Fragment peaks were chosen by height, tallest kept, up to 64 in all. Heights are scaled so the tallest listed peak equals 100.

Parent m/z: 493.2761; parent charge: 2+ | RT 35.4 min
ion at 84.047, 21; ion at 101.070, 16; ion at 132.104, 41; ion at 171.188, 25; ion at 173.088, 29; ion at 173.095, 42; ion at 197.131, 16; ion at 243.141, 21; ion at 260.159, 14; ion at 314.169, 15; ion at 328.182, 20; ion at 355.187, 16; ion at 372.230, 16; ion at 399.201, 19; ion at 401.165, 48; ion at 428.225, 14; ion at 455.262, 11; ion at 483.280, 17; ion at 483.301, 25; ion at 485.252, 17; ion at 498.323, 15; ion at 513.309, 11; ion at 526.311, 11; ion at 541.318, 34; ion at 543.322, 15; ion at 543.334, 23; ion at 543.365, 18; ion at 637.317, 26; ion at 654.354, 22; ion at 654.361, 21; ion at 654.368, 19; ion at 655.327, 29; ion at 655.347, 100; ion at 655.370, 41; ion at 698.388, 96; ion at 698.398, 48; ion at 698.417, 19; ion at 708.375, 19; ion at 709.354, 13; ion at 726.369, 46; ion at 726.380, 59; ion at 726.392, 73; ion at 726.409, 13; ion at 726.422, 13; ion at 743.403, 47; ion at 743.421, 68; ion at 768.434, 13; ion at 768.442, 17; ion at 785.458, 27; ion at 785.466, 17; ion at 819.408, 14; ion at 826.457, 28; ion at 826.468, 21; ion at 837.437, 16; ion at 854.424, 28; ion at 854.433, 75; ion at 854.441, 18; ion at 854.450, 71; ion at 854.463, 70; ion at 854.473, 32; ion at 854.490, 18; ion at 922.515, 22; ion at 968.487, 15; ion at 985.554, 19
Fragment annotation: 132.104 is y1, 260.159 is y2, 785.466 is y7, 428.225 is b4, 541.318 is b5, 655.347 is b6, 328.182 is b6(2+), 726.392 is b7, 854.450 is b8, 314.169 is y3-NH3, 768.434 is y7-NH3, 708.375 is b7-H2O, 709.354 is b7-NH3, 355.187 is b7-NH3(2+), 837.437 is b8-NH3, 173.095 is a2, 698.398 is a7, 826.457 is a8, 101.070 is Imm-Q
Ranking:
1. AEARINAQL: 99%
Modifications: none
Molecular formula: C41H72N14O14
Calculated mass: 984.5352 Da
Explained intensity: 33%
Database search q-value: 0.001
Protein: Dephospho-CoA kinase domain-containing protein (DCAKD, Q8WVC6)
Location: 155-163
Taxon: Homo sapiens
Stretches of unproven order: A1-E2, A3-R4

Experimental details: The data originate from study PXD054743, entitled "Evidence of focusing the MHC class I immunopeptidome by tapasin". Sampled organism(s): Homo sapiens. Conditions of this sample: strain: LCL 721.220; material: B-lymphoblast cell line; genotype: HLA-B*44:05 W147A mutant with tapasin; extract: MHC class I immunoaffinity purified peptides, acid eluted; fraction: 1. Keep in mind that nobody digested this sample with a protease before measuring it. The mass spectrometer was TripleTOF 5600.